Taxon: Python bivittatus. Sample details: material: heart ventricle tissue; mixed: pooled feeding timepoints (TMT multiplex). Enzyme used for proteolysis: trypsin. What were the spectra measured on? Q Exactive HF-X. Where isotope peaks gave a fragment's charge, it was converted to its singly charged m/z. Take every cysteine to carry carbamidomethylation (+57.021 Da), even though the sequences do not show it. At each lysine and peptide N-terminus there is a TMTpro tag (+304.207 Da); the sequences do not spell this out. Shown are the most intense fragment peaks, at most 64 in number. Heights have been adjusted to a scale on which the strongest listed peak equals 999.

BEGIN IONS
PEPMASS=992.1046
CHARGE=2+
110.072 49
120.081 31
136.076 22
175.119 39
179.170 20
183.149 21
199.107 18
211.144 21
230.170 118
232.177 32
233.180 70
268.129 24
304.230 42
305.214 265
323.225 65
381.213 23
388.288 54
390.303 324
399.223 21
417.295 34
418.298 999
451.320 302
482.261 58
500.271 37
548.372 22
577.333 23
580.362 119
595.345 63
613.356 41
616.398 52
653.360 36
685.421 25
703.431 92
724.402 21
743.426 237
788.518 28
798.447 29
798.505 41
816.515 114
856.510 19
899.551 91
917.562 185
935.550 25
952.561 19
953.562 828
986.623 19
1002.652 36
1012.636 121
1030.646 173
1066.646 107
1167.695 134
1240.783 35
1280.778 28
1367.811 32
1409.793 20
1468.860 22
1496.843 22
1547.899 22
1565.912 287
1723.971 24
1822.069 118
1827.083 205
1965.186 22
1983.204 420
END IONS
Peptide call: LPTSITLPIYEK, probability 0.99
Mods: only the fixed ones
Molecular formula: C81[13C]14H157N15[15N]4O25
Monoisotopic mass: 1982.1949 Da
Error: -0.1 ppm
Intensity explained: 80%
Backbone bonds with an ion: 11 of 11
Taxon: Python bivittatus
Order taken from the database: none
Fragment annotation: 418.298 is b1; 953.562 is y5; 1983.204 is parent; 390.303 is a1; 451.320 is y1; 1565.912 is y11; 305.214 is whole tag; 743.426 is y3; 917.562 is b6; 1030.646 is b7; 1167.695 is y7; 1012.636 is b7-H2O; 580.362 is y2; 816.515 is b5; 1066.646 is y6; 703.431 is b4; 899.551 is b6-H2O; 616.398 is b3; 798.505 is b5-H2O; 613.356 is internal-PTSITL; 500.271 is internal-PTSIT; 1002.652 is a7; 1240.783 is b9; 1367.811 is y9; 1280.778 is y8; 788.518 is a5; 935.550 is y5-H2O; 685.421 is b4-H2O; 1547.899 is y11-H2O; 136.076 is imm. Y; 1468.860 is y10; 211.144 is internal-LP; 399.223 is internal-PTSI; 183.149 is internal-LP-CO; 856.510 is y4; 199.107 is internal-PT